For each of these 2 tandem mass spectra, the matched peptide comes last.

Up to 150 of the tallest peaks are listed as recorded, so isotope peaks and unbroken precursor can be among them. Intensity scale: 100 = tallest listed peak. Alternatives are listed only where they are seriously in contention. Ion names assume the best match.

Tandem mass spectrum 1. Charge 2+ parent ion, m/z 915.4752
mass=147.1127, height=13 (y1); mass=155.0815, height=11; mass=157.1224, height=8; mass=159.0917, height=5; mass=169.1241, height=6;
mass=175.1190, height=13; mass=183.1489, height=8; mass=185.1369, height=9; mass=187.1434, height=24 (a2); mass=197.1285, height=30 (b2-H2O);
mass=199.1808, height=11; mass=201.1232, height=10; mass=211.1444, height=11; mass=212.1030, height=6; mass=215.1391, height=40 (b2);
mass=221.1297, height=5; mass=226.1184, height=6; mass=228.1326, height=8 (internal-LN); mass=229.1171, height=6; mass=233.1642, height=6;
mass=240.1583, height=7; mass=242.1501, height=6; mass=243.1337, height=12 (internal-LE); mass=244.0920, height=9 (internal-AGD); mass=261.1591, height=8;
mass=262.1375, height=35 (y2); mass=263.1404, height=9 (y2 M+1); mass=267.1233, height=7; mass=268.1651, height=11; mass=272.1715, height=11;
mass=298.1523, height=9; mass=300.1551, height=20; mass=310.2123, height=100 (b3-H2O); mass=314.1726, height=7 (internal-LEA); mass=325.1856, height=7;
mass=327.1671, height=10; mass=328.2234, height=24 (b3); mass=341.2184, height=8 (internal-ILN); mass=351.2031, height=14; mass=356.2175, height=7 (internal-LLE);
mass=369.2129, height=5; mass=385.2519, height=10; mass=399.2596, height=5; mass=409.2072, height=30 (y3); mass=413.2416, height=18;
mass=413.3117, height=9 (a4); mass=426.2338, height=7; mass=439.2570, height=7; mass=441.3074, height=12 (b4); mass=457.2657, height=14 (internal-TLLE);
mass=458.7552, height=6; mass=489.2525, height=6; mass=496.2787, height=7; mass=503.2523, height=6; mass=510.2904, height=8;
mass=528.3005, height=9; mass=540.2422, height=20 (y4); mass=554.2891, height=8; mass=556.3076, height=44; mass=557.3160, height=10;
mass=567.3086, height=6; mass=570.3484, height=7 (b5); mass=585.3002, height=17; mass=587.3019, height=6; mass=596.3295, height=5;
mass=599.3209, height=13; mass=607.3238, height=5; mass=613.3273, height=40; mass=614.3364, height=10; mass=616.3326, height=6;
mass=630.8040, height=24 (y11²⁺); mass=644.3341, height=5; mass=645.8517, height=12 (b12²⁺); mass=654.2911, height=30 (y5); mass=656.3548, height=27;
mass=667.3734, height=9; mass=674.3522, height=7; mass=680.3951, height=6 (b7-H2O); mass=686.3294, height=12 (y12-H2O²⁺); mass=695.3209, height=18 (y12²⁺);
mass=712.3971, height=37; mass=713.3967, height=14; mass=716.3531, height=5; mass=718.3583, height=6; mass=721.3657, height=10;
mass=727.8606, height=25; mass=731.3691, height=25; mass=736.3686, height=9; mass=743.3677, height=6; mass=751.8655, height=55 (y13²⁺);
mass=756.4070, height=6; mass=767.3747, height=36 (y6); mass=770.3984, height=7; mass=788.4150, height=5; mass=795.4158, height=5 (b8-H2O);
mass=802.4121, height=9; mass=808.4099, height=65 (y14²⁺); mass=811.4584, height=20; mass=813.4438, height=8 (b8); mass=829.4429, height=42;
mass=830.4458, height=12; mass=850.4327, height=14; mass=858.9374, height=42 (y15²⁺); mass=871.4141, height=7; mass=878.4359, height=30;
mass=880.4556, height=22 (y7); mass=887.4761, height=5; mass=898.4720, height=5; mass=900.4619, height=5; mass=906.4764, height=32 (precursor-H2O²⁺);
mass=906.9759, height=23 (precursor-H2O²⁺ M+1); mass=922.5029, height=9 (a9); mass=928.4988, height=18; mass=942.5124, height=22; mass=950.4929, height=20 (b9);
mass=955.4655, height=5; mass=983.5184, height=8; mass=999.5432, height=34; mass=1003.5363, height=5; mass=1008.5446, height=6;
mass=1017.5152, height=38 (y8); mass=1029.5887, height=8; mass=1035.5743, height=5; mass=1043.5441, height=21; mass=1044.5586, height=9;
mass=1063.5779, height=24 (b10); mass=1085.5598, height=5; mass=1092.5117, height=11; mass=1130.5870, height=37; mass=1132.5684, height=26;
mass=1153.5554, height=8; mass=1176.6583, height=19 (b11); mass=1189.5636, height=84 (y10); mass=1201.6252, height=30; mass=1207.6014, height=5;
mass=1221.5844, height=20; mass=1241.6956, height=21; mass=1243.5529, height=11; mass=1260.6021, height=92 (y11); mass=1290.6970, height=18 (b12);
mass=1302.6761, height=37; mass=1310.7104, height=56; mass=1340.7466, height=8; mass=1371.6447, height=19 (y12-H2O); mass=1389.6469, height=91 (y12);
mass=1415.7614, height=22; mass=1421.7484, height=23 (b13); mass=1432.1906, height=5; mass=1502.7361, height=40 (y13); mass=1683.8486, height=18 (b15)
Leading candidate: ITLLEAGDHILNMFDK (prob. 0.99)
Molecular formula: C82H132N20O25S
Precursor error: -1.9 ppm
Intensity explained: 50%

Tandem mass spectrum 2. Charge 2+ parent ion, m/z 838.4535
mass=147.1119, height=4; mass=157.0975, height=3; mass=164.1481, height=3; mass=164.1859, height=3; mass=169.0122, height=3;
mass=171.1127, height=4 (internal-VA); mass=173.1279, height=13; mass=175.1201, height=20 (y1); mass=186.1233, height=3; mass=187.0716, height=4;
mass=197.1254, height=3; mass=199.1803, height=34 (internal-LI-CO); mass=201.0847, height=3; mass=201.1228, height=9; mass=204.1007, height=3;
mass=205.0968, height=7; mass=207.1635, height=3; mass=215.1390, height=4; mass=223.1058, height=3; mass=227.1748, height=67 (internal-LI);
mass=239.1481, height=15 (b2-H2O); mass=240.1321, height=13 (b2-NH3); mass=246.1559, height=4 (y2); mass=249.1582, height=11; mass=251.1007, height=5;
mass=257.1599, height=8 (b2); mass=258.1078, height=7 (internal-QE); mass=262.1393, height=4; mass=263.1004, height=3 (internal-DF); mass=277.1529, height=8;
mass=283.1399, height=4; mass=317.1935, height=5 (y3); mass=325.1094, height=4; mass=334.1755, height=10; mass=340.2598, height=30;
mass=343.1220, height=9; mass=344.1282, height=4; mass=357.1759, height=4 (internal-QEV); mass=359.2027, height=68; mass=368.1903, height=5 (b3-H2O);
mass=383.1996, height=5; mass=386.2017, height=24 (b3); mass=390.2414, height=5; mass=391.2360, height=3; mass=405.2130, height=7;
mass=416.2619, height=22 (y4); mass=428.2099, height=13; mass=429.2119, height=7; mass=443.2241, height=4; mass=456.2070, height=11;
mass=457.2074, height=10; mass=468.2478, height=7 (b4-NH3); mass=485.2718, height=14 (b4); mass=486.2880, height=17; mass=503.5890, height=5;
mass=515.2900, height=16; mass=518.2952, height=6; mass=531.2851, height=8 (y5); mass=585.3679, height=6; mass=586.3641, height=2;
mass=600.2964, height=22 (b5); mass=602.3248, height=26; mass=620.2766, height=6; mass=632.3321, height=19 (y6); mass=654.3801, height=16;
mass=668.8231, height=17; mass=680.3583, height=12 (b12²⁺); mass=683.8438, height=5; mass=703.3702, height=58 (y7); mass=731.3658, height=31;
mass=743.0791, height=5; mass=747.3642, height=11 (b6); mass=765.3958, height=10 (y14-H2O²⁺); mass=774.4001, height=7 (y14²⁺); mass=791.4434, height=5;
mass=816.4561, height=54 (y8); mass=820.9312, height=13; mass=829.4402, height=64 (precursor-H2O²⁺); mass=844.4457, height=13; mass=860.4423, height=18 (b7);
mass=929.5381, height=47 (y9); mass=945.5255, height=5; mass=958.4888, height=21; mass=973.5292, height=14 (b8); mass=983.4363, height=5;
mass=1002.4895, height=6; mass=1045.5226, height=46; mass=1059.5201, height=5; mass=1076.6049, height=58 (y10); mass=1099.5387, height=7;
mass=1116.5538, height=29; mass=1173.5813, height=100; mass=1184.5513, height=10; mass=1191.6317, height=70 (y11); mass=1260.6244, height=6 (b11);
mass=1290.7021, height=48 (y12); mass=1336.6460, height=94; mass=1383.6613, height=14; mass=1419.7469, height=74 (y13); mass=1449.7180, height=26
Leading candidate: KQEVDFLIATDVAAR (prob. 0.99)
Molecular formula: C74H122N20O24
Precursor error: -1.0 ppm
Intensity explained: 50%

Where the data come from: The biological material was derived from Arabidopsis thaliana. Affinity purification coupled to mass spectrometry in Arabidopsis cell suspension cultures was used to define the composition of the outer kinetochore KMN complex in plants. DSN1, CSM1 (N- and C-terminal GSrhino fusions) and KNL1 (N-terminal fusion) served as baits, each purified in triplicate. Interactors were filtered against a large control AP-MS dataset of non-related baits. Sample details: material: cell suspension culture; extract: GSrhino affinity purification, on-bead digest. Proteolytic enzyme: trypsin. Instrument | Q Exactive.